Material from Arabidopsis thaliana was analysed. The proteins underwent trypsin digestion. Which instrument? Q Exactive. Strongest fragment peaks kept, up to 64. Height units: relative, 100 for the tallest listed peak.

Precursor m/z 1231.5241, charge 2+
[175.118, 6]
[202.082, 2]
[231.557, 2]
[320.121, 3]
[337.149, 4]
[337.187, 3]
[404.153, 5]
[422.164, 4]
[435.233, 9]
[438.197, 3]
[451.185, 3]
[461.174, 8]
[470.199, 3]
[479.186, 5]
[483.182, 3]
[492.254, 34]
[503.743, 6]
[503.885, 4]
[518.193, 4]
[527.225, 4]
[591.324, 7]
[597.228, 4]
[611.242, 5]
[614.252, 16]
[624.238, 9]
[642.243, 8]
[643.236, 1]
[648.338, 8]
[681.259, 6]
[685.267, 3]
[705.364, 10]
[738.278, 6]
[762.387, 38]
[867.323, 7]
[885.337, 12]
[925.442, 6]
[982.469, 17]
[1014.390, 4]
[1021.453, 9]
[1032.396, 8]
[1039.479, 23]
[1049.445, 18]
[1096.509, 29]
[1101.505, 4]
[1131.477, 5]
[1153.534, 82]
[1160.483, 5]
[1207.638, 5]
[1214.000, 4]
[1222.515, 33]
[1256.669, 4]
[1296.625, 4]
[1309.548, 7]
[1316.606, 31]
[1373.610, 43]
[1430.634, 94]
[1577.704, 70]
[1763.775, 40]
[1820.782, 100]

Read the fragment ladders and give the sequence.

Precursor m/z = 1231.5241, charge = 2+, neutral mass = 2461.034 Da.

The y ladder begins at 19.018 (water plus a proton) and is read from the C-terminus:
y1 175.118: +156.100 = R
y3 435.233: +260.115 = a gap, perhaps L/I + M(+15.99), or P + Y
y4 492.254: +57.021 = G
y5 591.324: +99.070 = V
y6 648.338: +57.014 = G
y7 705.364: +57.026 = G
y8 762.387: +57.023 = G
y9 925.442: +163.055 = Y
y10 982.469: +57.027 = G
y11 1039.479: +57.010 = G
y12 1096.509: +57.030 = G
y13 1153.534: +57.025 = G
y14 1316.606: +163.072 = Y
y15 1373.610: +57.004 = G
y16 1430.634: +57.024 = G
y17 1577.704: +147.070 = F
y(n) 1763.775: +186.071 = a gap, perhaps W, or A + D, or E + G
y(n) 1820.782: +57.007 = G
Between the last y ion and the whole peptide (MH+): 641.26 = a gap, not read here

We read the b series from the N-terminus, starting from a proton (1.007):
b(n) 202.082: +201.075 = a gap, perhaps N + S
b(n) 422.164: +220.082 = a gap, perhaps G + Y
b(n) 479.186: +57.022 = G
b(n) 642.243: +163.057 = Y
b(n) 885.337: +243.094 = a gap, perhaps D + Q, or E + N, or G + W
b(n) 1032.396: +147.059 = F

What the steps support is [gap 201.075][gap 220.082]GYG[gap 186.071]FGGYGGGGYGGGVG[gap 260.115]R; they leave the rest open.

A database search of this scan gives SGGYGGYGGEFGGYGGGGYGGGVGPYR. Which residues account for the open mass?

The gap of 201.075 is SGG, calculated 201.075.
The gap of 220.082 is YG, calculated 220.085.
The gap of 186.071 is GE, calculated 186.064.
The gap of 260.115 is PY, calculated 260.116.
Calculated mass 2461.036 Da; observed 2461.034 Da.

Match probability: 99%
Peak annotations: y1 = 175.118; b3 = 202.082; b5-H2O = 404.153; b5 = 422.164; y3 = 435.233; b6-H2O = 461.174; b6 = 479.186; y4 = 492.254; y5 = 591.324; a7 = 614.252; b7-H2O = 624.238; b7 = 642.243; y6 = 648.338; b8-H2O = 681.259; y7 = 705.364; b9-H2O = 738.278; y8 = 762.387; b10-H2O = 867.323; b10 = 885.337; y9 = 925.442; y10 = 982.469; b11-H2O = 1014.390; b11 = 1032.396; y11 = 1039.479; y23++ = 1049.445; y12 = 1096.509; y13 = 1153.534; prec-H2O++ = 1222.515; y14 = 1316.606; y15 = 1373.610; y16 = 1430.634; y17 = 1577.704; y19 = 1763.775; y20 = 1820.782